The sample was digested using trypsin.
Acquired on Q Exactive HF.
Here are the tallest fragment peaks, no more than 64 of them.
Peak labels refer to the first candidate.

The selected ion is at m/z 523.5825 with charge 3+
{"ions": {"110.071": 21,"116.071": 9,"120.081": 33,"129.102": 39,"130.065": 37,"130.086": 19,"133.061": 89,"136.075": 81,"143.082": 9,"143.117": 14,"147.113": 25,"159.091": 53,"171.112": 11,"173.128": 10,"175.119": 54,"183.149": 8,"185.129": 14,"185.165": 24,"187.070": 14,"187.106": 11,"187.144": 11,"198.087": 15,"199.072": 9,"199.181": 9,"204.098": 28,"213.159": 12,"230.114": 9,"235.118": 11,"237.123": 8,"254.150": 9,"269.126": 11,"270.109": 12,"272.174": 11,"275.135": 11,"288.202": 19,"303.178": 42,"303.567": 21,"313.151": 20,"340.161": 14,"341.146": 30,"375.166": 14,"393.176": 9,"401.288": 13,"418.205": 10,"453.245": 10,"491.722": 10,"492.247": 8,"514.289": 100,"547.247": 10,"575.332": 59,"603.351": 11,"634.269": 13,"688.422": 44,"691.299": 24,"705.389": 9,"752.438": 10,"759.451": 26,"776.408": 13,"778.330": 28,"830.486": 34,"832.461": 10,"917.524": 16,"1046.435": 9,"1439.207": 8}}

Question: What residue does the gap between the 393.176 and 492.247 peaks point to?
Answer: Taking the difference yields 99.071, in agreement with valine (V), residue mass 99.068.

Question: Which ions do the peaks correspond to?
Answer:
imm Y: 136.075
y1: 175.119
imm W: 159.091
y2: 303.178
y7: 778.330
y6: 691.299
b3-H2O: 375.166
y3: 418.205
y4: 547.247
b3: 393.176
a2: 237.123
b4: 492.247

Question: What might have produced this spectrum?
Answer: YTQVLWSGSEDQR
Est. probability: 99%

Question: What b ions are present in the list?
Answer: b3 and b4.

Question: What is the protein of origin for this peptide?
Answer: Integrin alpha-3 (ITGA3, F1MMS9), residues 143 to 155.